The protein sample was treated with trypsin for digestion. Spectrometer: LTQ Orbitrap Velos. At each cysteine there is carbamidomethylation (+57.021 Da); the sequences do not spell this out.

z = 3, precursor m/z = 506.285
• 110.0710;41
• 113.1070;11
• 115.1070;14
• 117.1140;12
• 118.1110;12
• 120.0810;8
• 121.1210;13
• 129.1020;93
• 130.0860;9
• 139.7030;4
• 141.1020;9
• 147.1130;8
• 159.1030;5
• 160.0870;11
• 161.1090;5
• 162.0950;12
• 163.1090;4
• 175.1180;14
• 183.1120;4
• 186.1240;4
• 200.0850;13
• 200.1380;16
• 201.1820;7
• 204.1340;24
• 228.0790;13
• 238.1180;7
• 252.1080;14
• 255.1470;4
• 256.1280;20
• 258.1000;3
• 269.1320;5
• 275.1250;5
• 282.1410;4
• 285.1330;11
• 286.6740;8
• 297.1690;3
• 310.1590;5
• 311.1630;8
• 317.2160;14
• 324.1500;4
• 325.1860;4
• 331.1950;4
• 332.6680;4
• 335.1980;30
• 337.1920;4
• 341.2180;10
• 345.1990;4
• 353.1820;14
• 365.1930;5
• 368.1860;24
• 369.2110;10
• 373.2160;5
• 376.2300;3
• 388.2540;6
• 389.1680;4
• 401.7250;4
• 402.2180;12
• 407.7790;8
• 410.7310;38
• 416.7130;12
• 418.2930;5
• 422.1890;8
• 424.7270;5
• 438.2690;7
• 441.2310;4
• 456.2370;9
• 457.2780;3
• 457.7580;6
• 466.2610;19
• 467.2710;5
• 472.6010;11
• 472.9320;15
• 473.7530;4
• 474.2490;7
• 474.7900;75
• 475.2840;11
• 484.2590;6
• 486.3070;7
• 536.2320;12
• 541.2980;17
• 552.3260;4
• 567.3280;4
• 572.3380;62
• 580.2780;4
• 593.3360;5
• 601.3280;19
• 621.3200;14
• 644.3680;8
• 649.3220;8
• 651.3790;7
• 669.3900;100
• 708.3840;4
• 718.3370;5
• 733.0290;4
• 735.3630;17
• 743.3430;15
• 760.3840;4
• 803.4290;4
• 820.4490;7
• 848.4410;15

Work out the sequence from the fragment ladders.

The 3+ precursor ion, m/z 506.285, has neutral mass 1515.833 Da.

y series from the C-terminal end, starting value H2O + H+ (19.018):
y1 147.1130: +128.0952 = K
y2 204.1340: +57.0210 = G
y3 317.2160: +113.0820 = L/I
y4 388.2540: +71.0380 = A
y5 475.2840: +87.0300 = S
y6 572.3380: +97.0540 = P
y7 669.3900: +97.0520 = P
Intact peptide (MH+) less the final y ion: 847.45 = a gap, left open

We read the b series from the N-terminus, starting from a proton (1.007):
b2 200.1380: +199.1307 = a mass that would fit A + K
b4 484.2590: +284.1210 = a mass that would fit F + H
b5 621.3200: +137.0610 = H
b6 735.3630: +114.0430 = N
b7 848.4410: +113.0780 = L/I

The steps fix {199.1307}{284.1210}HNLPPSALGK, where a mass stands for residues that they leave open. Read L as L or I.

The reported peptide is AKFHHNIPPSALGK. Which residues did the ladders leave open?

Gap 199.1307 -> AK (199.132)
Gap 284.1210 -> FH (284.127)
Its calculated mass is 1515.831 Da, and the precursor gives 1515.833.

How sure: firm
Interpreted peaks:
mz,ion
110.0710,imm H
120.0810,imm F
129.1020,y1-H2O
130.0860,y1-NH3
147.1130,y1
183.1120,b2-NH3
186.1240,y2-H2O
200.1380,b2
204.1340,y2
238.1180,int PSA-H2O
256.1280,int PSA
282.1410,int PPS
286.6740,y6++
311.1630,b5++
317.2160,y3
325.1860,int NIP
335.1980,y7++
353.1820,int PPSA
365.1930,int HNI
368.1860,b6++
369.2110,int PSAL
388.2540,y4
389.1680,int HHN
422.1890,int FHH
424.7270,b7++
457.2780,y5-H2O
466.2610,int PPSAL
475.2840,y5
484.2590,b4
536.2320,int FHHN
572.3380,y6
621.3200,b5
651.3790,y7-H2O
669.3900,y7
718.3370,b6-NH3
735.3630,b6
820.4490,a7
848.4410,b7